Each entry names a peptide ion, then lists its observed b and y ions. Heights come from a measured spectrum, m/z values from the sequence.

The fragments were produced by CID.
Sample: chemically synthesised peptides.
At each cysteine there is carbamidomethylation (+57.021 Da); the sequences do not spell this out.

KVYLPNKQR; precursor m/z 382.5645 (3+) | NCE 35
175.119 12 <y1>
303.178 12 <y2>
321.688 25 <y5(2+)>
358.211 8 <b6(2+)>
431.272 12 <y3>
459.761 58 <y7(2+)>
486.287 8 <b8(2+)>
504.318 8 <b4>
509.296 100 <y8(2+)>
545.315 8 <y4>
642.368 17 <y5>

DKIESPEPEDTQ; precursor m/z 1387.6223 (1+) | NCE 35
486.256 2 <b4>
573.288 4 <b5>
589.246 46 <y5>
670.341 2 <b6>
718.289 1 <y6>
799.383 41 <b7>
815.342 50 <y7>
896.436 2 <b8>
902.374 39 <y8>
1025.479 21 <b9>
1031.416 6 <y9>
1140.505 100 <b10>
1144.500 7 <y10>
1241.553 31 <b11>
1272.595 34 <y11>

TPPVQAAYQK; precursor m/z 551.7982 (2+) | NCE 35
199.108 13 <b2>
275.171 1 <y2>
296.160 2 <b3>
395.229 5 <b4>
404.222 2 <y7(2+)>
438.235 9 <y3>
452.748 79 <y8(2+)>
501.274 80 <y9(2+)>
509.272 10 <y4>
523.287 15 <b5>
580.309 11 <y5>
594.325 4 <b6>
665.362 4 <b7>
708.367 18 <y6>
807.436 6 <y7>
828.425 3 <b8>
904.489 100 <y8>
956.484 4 <b9>

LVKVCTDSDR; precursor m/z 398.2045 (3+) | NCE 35
175.119 1 <y1>
213.160 8 <b2>
297.130 1 <y5(2+)>
300.681 2 <b5(2+)>
351.204 1 <b6(2+)>
377.178 7 <y3>
408.718 3 <b7(2+)>
490.727 100 <y8(2+)>
540.261 23 <y9(2+)>
593.253 2 <y5>
852.352 1 <y7>

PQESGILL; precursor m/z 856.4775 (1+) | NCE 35
355.161 40 <b3>
442.193 10 <b4>
499.215 12 <b5>
502.324 2 <y5>
612.299 100 <b6>
631.366 7 <y6>
725.383 90 <b7>
759.425 3 <y7>

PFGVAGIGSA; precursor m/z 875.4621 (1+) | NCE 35
302.150 5 <b3>
347.193 1 <y4>
401.218 12 <b4>
404.214 3 <y5>
472.255 32 <b5>
475.251 13 <y6>
529.277 42 <b6>
574.320 4 <y7>
631.341 10 <y8>
642.361 100 <b7>
699.382 19 <b8>
778.409 4 <y9>
786.414 29 <b9>

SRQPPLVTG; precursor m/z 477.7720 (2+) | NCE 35
177.087 31 <y2>
244.140 2 <b2>
276.155 5 <y3>
372.199 6 <b3>
389.732 29 <b7(2+)>
440.256 100 <b8(2+)>
469.252 30 <b4>
486.292 2 <y5>
583.345 6 <y6>
679.389 14 <b6>
711.404 3 <y7>
778.457 77 <b7>

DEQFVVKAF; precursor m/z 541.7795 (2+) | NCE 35
166.086 27 <y1>
237.123 38 <y2>
245.077 18 <b2>
355.715 1 <y6(2+)>
365.218 96 <y3>
373.135 28 <b3>
419.745 32 <y7(2+)>
423.721 9 <b7(2+)>
459.240 36 <b8(2+)>
464.287 70 <y4>
484.266 3 <y8(2+)>
520.204 41 <b4>
563.355 50 <y5>
619.272 57 <b5>
710.424 59 <y6>
718.341 100 <b6>
838.482 16 <y7>
846.436 27 <b7>
917.473 76 <b8>

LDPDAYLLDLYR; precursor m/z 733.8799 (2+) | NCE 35
338.182 2 <y2>
451.266 2 <y3>
512.235 5 <b5>
566.293 9 <y4>
619.824 100 <y10(2+)>
675.298 6 <b6>
677.338 2 <y11(2+)>
679.377 7 <y5>
788.383 7 <b7>
792.461 8 <y6>
901.467 7 <b8>
955.525 8 <y7>
1016.494 2 <b9>
1026.562 3 <y8>
1129.578 3 <b10>
1238.642 6 <y10>
1292.641 2 <b11>

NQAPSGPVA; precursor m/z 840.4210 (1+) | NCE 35
286.176 2 <y3>
314.146 2 <b3>
343.198 3 <y4>
498.231 1 <b5>
527.282 100 <y6>
555.252 7 <b6>
598.320 27 <y7>
726.378 2 <y8>
751.373 20 <b8>

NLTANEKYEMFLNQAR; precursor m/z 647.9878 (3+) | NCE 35
228.134 7 <b2>
244.632 2 <y4(2+)>
246.156 4 <y2>
301.174 2 <y5(2+)>
329.182 3 <b3>
374.215 8 <y3>
386.203 2 <b7(2+)>
400.219 1 <b4>
440.229 4 <y7(2+)>
467.735 1 <b8(2+)>
488.258 26 <y4>
504.750 1 <y8(2+)>
514.262 2 <b5>
532.256 5 <b9(2+)>
586.282 2 <y9(2+)>
597.777 6 <b10(2+)>
601.342 19 <y5>
643.305 2 <b6>
650.329 9 <y10(2+)>
671.311 18 <b11(2+)>
714.851 19 <y11(2+)>
727.853 20 <b12(2+)>
748.410 12 <y6>
771.400 2 <b7>
771.872 20 <y12(2+)>
784.874 3 <b13(2+)>
807.391 33 <y13(2+)>
848.904 24 <b14(2+)>
857.914 100 <y14(2+)>
879.451 93 <y7>
884.422 9 <b15(2+)>
934.463 2 <b8>
1008.493 1 <y8>
1063.505 3 <b9>
1194.546 4 <b10>

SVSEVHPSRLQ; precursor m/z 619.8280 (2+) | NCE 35
187.108 1 <b2>
260.160 2 <y2>
369.206 10 <y6(2+)>
403.182 6 <b4>
416.262 4 <y3>
418.741 5 <y7(2+)>
483.262 3 <y8(2+)>
490.251 14 <b9(2+)>
502.251 9 <b5>
503.294 7 <y4>
526.778 26 <y9(2+)>
546.793 29 <b10(2+)>
576.312 3 <y10(2+)>
600.346 100 <y5>
639.310 33 <b6>
736.362 3 <b7>
737.405 57 <y6>
823.394 2 <b8>
836.474 11 <y7>
965.516 1 <y8>
979.496 8 <b9>
1052.548 4 <y9>
1092.580 10 <b10>

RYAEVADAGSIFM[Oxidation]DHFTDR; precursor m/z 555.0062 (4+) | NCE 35
175.119 1 <y1>
310.164 5 <b5(2+)>
313.133 1 <y7(3+)>
338.164 1 <y5(2+)>
345.682 19 <b6(2+)>
391.194 2 <y3>
395.678 2 <y6(2+)>
399.850 3 <y9(3+)>
403.196 18 <b7(2+)>
428.861 2 <y10(3+)>
438.714 34 <b8(2+)>
447.868 12 <y11(3+)>
467.225 17 <b9(2+)>
469.195 10 <y7(2+)>
471.547 5 <y12(3+)>
509.889 14 <y13(3+)>
510.741 10 <b10(2+)>
520.251 13 <b4>
533.568 22 <y14(3+)>
538.262 12 <y4>
542.729 36 <y8(2+)>
560.588 2 <b15(3+)>
567.283 7 <b11(2+)>
599.271 22 <y9(2+)>
609.605 2 <y16(3+)>
619.320 32 <b5>
633.284 3 <y17(3+)>
640.817 3 <b12(2+)>
642.788 17 <y10(2+)>
643.293 21 <b17(3+)>
671.298 100 <y11(2+)>
675.321 4 <y5>
681.635 2 <b18(3+)>
687.639 2 <y18(3+)>
690.357 15 <b6>
706.817 23 <y12(2+)>
714.335 2 <b13(2+)>
764.330 38 <y13(2+)>
790.348 4 <y6>
799.849 5 <y14(2+)>
805.384 14 <b7>
849.383 2 <y15(2+)>
876.421 1 <b8>
913.912 1 <b16(2+)>
933.442 1 <b9>

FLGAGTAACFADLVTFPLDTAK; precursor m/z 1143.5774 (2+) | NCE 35
434.225 3 <y4>
547.309 3 <y5>
618.325 2 <b7>
644.361 100 <y6>
645.851 26 <y12(2+)>
689.362 3 <b8>
791.430 36 <y7>
849.392 3 <b9>
892.477 76 <y8>
949.472 3 <y18(2+)>
984.990 2 <y19(2+)>
991.546 34 <y9>
996.461 5 <b10>
1013.501 7 <y20(2+)>
1067.498 4 <b11>
1104.630 17 <y10>
1182.525 9 <b12>
1219.657 24 <y11>
1290.694 24 <y12>
1295.609 8 <b13>
1394.677 16 <b14>
1437.762 21 <y13>
1495.725 8 <b15>
1597.793 28 <y14>
1642.793 19 <b16>
1668.830 22 <y15>
1739.867 9 <y16>
1840.915 2 <y17>
1897.936 3 <y18>
1967.957 1 <b19>
1968.974 2 <y19>